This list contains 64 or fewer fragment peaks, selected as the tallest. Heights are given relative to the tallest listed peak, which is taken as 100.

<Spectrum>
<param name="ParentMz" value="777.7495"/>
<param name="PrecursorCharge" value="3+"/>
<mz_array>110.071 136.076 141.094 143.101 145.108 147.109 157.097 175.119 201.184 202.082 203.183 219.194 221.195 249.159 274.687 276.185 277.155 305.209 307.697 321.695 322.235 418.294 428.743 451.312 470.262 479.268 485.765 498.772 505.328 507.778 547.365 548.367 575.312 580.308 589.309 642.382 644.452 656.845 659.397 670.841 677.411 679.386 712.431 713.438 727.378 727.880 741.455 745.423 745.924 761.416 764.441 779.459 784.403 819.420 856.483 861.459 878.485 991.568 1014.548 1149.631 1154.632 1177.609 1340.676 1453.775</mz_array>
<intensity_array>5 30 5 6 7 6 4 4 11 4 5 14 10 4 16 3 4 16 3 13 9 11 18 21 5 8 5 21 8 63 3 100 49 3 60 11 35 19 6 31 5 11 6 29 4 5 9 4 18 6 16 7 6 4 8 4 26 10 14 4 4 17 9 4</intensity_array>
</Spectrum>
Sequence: [iTRAQ8plex]-ISHVDTGYYLNSEPK[iTRAQ8plex]
Estimated probability: 99%
Also possible: n/a
PTMs: an iTRAQ 8-plex tag on the N-terminus and an iTRAQ 8-plex tag on K15
Molecular formula: C91[13C]14H163N25[15N]2O32
Matched intensity: 68%
Bond coverage: 14 of 14
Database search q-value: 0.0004
Source protein: MIR domain-containing protein (PTTT1_LOCUS23279, A0A8J9S5C5)
Neutral mass: 2330.227 Da
Peaks accounted for: y(1) = 451.312, y(2) = 548.367, y(2)++ = 274.687, y(3) = 677.411, y(4) = 764.441, y(5) = 878.485, y(6) = 991.568, y(7) = 1154.632, b(1) = 418.294, b(2) = 505.328, b(3) = 642.382, b(3)++ = 321.695, b(4) = 741.455, b(5) = 856.483, b(5)++ = 428.743, b(6)++ = 479.268, b(7) = 1014.548, b(7)++ = 507.778, b(8) = 1177.609, b(8)++ = 589.309, b(9) = 1340.676, b(9)++ = 670.841, b(10) = 1453.775, b(10)++ = 727.378, b(11)++ = 784.403, y(3)-H2O = 659.397, y(5)-NH3 = 861.459, b(6)-H2O++ = 470.262, b(7)-H2O++ = 498.772, b(8)-H2O++ = 580.308, internal NS = 202.082, internal YL-CO = 249.159, internal YL = 277.155, immonium H = 110.071, immonium Y = 136.076, cleaved tag = 305.209, b(10)++ iso1 = 727.880

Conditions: Taxonomy: Phaeodactylum tricornutum. Sample conditions: material: cells. The digest was prepared with trypsin. Instrument = LTQ Orbitrap Velos.